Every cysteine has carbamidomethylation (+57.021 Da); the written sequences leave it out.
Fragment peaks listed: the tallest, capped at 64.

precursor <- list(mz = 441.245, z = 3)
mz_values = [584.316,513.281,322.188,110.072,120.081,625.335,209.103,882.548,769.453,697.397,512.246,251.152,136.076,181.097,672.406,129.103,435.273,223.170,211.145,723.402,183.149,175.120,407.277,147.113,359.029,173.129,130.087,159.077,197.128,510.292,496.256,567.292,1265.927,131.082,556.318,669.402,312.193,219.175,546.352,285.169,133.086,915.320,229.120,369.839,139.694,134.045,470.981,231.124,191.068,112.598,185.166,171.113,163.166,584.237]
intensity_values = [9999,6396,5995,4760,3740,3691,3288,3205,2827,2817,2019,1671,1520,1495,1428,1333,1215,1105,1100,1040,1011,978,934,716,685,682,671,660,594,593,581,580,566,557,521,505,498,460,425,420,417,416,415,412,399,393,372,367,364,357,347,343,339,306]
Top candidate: QRLDALLAHLGD (high)
Calculated monoisotopic mass: 1320.7150 Da
Matched intensity: 57%
Backbone bonds with an ion: 7 of 11
Observed mass: 1320.713 Da
Residues the ladder does not order: Q1-R2, L3-D4, A8-L10
Labelled peaks:
Imm-H 110.072
y1 134.045
internal LG 171.113
y2 191.068
internal AH 209.103
internal LD 229.120
internal HL 251.152
b2 285.169
internal LAH 322.188
internal LLAH 435.273
b4-NH3 496.256
y5 512.246
b4 513.281
b5-NH3 567.292
b5 584.316
y6 625.335
b6 697.397

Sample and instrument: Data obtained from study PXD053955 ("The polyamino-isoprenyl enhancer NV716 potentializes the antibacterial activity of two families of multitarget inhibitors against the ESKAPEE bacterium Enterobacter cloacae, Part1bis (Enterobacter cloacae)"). Sample origin: Enterobacter cloacae. Digested with trypsin. Acquisition instrument: Q Exactive Plus. Fragment peaks have been charge-reduced to 1+ wherever their charge could be determined.